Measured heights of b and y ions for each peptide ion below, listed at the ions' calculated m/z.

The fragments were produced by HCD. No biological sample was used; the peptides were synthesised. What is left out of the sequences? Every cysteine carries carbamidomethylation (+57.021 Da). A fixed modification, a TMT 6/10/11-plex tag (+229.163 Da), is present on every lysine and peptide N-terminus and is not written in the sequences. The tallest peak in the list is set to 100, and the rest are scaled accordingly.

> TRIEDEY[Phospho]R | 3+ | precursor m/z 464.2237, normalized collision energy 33
m/z 175.119 I 31 <y1>, m/z 244.163 I 37 <b2++>, m/z 331.218 I 8 <b1>, m/z 365.226 I 32 <b4++>, m/z 418.149 I 72 <y2>
m/z 422.740 I 100 <b5++>, m/z 487.261 I 76 <b6++>, m/z 530.727 I 4 <y7++>, m/z 547.191 I 55 <y3>, m/z 608.776 I 32 <b7++>
m/z 662.218 I 48 <y4>, m/z 791.261 I 15 <y5>, m/z 904.345 I 9 <y6>

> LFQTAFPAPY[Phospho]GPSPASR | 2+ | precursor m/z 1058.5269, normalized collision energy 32
m/z 175.119 I 18 <y1>, m/z 262.151 I 10 <y2>, m/z 333.188 I 3 <y3>, m/z 343.254 I 58 <b1>, m/z 430.241 I 31 <y4>
m/z 490.323 I 38 <b2>, m/z 506.218 I 2 <y9++>, m/z 517.273 I 2 <y5>, m/z 590.263 I 2 <y11++>, m/z 614.326 I 8 <y6>
m/z 618.381 I 40 <b3>, m/z 663.798 I 1 <y12++>, m/z 671.347 I 12 <y7>, m/z 719.429 I 37 <b4>, m/z 790.466 I 73 <b5>
m/z 914.377 I 1 <y8>, m/z 937.534 I 100 <b6>, m/z 1011.430 I 61 <y9>, m/z 1034.587 I 5 <b7>, m/z 1082.467 I 12 <y10>
m/z 1105.624 I 44 <b8>, m/z 1179.519 I 96 <y11>, m/z 1326.588 I 22 <y12>, m/z 1397.625 I 14 <y13>, m/z 1445.707 I 3 <b10>
m/z 1498.673 I 14 <y14>, m/z 1502.728 I 2 <b11>, m/z 1626.731 I 1 <y15>, m/z 1686.813 I 1 <b13>, m/z 1773.800 I 11 <y16>

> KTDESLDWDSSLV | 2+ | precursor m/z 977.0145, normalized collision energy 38
m/z 231.170 I 5 <y2>, m/z 566.834 I 9 <b6++>, m/z 587.428 I 6 <b1>, m/z 624.348 I 100 <b7++>, m/z 688.476 I 2 <b2>
m/z 717.387 I 7 <b8++>, m/z 774.901 I 50 <b9++>, m/z 803.503 I 11 <b3>, m/z 818.417 I 9 <b10++>, m/z 861.933 I 3 <b11++>
m/z 932.545 I 4 <b4>, m/z 1019.577 I 5 <b5>, m/z 1132.661 I 2 <b6>, m/z 1247.688 I 14 <b7>, m/z 1548.795 I 2 <b9>

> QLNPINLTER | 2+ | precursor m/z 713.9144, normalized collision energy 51
m/z 175.119 I 58 <y1>, m/z 304.162 I 7 <y2>, m/z 358.229 I 100 <b1>, m/z 405.209 I 3 <y3>, m/z 471.313 I 51 <b2>
m/z 518.293 I 4 <y4>, m/z 585.356 I 83 <b3>, m/z 632.336 I 3 <y5>, m/z 682.409 I 5 <b4>, m/z 745.420 I 1 <y6>
m/z 795.493 I 1 <b5>, m/z 842.473 I 4 <y7>, m/z 909.536 I 2 <b6>

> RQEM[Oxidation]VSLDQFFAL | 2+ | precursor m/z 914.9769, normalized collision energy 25
m/z 203.139 I 4 <y2>, m/z 350.207 I 5 <y3>, m/z 386.271 I 2 <b1>, m/z 497.276 I 2 <y4>, m/z 545.300 I 2 <b7++>
m/z 602.813 I 53 <b8++>, m/z 625.334 I 10 <y5>, m/z 643.372 I 3 <b3>, m/z 666.843 I 24 <b9++>, m/z 740.361 I 62 <y6>
m/z 790.408 I 2 <b4>, m/z 813.911 I 95 <b11++>, m/z 849.430 I 100 <b12++>, m/z 889.476 I 5 <b5>, m/z 940.477 I 1 <y8>
m/z 976.508 I 2 <b6>, m/z 1089.592 I 4 <b7>, m/z 1186.581 I 1 <y10>, m/z 1204.619 I 16 <b8>, m/z 1332.678 I 5 <b9>
m/z 1479.746 I 5 <b10>, m/z 1626.815 I 1 <b11>

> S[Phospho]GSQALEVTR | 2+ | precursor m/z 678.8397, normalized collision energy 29
m/z 175.119 I 100 <y1>, m/z 276.167 I 26 <y2>, m/z 375.235 I 82 <y3>, m/z 397.169 I 86 <b1>, m/z 454.190 I 12 <b2>
m/z 504.278 I 20 <y4>, m/z 617.362 I 34 <y5>, m/z 688.399 I 29 <y6>, m/z 740.318 I 44 <b5>, m/z 816.457 I 20 <y7>
m/z 853.402 I 20 <b6>, m/z 903.489 I 14 <y8>, m/z 960.511 I 99 <y9>, m/z 982.444 I 57 <b7>, m/z 1081.513 I 18 <b8>

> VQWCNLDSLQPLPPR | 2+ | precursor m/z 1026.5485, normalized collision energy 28
m/z 175.119 I 7 <y1>, m/z 272.172 I 6 <y2>, m/z 329.239 I 85 <b1>, m/z 369.224 I 79 <y3>, m/z 457.297 I 68 <b2>
m/z 482.309 I 4 <y4>, m/z 579.361 I 46 <y5>, m/z 643.377 I 20 <b3>, m/z 707.420 I 12 <y6>, m/z 803.407 I 12 <b4>
m/z 820.504 I 6 <y7>, m/z 862.433 I 2 <y14++>, m/z 907.536 I 100 <y8>, m/z 917.450 I 8 <b5>, m/z 1022.563 I 10 <y9>
m/z 1030.534 I 9 <b6>, m/z 1135.647 I 7 <y10>, m/z 1145.561 I 55 <b7>, m/z 1232.593 I 4 <b8>, m/z 1249.690 I 8 <y11>
m/z 1345.677 I 6 <b9>, m/z 1409.721 I 9 <y12>, m/z 1473.736 I 10 <b10>, m/z 1595.800 I 8 <y13>, m/z 1683.873 I 6 <b12>
m/z 1723.858 I 6 <y14>

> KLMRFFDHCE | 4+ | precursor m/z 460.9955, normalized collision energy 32
m/z 148.060 I 4 <y1>, m/z 294.218 I 1 <b1++>, m/z 308.091 I 9 <y2>, m/z 329.889 I 2 <b4+++>, m/z 350.760 I 1 <b2++>
m/z 416.280 I 2 <b3++>, m/z 466.277 I 100 <b7+++>, m/z 511.964 I 27 <b8+++>, m/z 565.307 I 1 <b9+++>, m/z 698.912 I 5 <b7++>

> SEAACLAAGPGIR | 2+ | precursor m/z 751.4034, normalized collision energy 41
m/z 175.119 I 81 <y1>, m/z 288.203 I 7 <y2>, m/z 317.202 I 41 <b1>, m/z 345.224 I 2 <y3>, m/z 442.277 I 27 <y4>
m/z 446.245 I 74 <b2>, m/z 499.299 I 27 <y5>, m/z 517.282 I 53 <b3>, m/z 570.336 I 20 <y6>, m/z 588.319 I 59 <b4>
m/z 641.373 I 23 <y7>, m/z 748.350 I 100 <b5>, m/z 754.457 I 17 <y8>, m/z 861.434 I 49 <b6>, m/z 914.488 I 19 <y9>
m/z 932.471 I 48 <b7>, m/z 985.525 I 21 <y10>, m/z 1003.508 I 18 <b8>, m/z 1056.562 I 32 <y11>, m/z 1060.529 I 18 <b9>
m/z 1185.604 I 14 <y12>, m/z 1214.604 I 2 <b11>